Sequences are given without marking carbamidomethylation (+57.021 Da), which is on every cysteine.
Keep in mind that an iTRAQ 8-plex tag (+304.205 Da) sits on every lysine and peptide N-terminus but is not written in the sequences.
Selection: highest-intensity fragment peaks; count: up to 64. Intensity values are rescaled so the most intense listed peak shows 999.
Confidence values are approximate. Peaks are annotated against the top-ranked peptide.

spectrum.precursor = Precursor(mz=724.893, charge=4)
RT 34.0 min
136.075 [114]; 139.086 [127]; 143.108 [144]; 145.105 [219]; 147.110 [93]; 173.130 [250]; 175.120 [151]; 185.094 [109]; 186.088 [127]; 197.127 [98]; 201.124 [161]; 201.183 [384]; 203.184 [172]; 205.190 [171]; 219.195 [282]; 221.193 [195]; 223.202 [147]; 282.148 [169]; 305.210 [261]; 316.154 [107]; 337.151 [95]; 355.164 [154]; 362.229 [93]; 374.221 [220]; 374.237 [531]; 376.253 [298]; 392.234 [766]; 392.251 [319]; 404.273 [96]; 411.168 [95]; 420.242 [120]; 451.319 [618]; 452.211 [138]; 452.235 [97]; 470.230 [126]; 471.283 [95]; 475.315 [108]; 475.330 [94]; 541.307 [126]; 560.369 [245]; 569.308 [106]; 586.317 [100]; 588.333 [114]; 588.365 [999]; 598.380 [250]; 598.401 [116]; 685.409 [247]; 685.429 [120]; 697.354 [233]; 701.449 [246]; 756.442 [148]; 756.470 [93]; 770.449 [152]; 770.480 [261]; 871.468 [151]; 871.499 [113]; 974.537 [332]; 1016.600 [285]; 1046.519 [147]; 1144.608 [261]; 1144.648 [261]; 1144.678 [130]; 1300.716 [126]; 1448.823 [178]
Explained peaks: 305.210 -> whole tag | 392.251 -> b1 | 451.319 -> y1 | 471.283 -> b2-H2O | 560.369 -> a3 | 588.365 -> b3 | 598.380 -> y2 | 685.409 -> y3 | 701.449 -> b4 | 756.442 -> y4 | 770.480 -> b5-H2O | 871.468 -> y5 | 1016.600 -> b7 | 1046.519 -> y17-NH3 2+
Top hit: SPVISIDPPSSTVQQGQDASFK 0.90
PTMs: only the fixed ones | Formula: C113[13C]14H206N32[15N]2O42 | Theoretical neutral mass: 2895.5439 Da | Intensity explained: 33% | Backbone bonds with an ion: 9 of 21 | Source protein: Heparan sulfate proteoglycan 2 (HSPG2, A0ABI8AJX6) | Species: Felis catus

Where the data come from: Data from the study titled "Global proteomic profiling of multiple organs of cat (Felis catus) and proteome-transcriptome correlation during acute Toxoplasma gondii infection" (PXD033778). The specimen is from Felis catus. Experimental condition: time: 7 days post-infection. Digestion enzyme: trypsin. Instrument | TripleTOF 5600.